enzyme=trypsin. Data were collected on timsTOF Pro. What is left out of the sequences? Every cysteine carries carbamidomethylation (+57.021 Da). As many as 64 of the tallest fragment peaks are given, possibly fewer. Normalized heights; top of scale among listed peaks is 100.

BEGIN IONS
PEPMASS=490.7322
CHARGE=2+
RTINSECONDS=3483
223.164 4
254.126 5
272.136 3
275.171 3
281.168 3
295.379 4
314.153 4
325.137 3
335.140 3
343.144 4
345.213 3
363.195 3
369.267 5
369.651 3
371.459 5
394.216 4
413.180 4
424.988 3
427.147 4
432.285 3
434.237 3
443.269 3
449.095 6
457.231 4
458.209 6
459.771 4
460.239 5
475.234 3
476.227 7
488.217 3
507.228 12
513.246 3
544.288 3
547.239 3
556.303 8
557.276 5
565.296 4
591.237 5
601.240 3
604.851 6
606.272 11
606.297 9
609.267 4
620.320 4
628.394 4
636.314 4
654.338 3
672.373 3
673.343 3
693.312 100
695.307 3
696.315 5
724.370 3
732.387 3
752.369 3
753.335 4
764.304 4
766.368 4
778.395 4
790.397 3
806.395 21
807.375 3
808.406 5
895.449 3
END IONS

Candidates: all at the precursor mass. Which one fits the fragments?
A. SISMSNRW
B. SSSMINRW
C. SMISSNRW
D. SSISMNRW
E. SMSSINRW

SSISMNRW, candidate D.

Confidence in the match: 95%
Ions assigned: 457.231 y3-H2O | 458.209 y3-NH3 | 475.234 y3 | 488.217 b5-H2O | 606.272 y4 | 693.312 y5 | 806.395 y6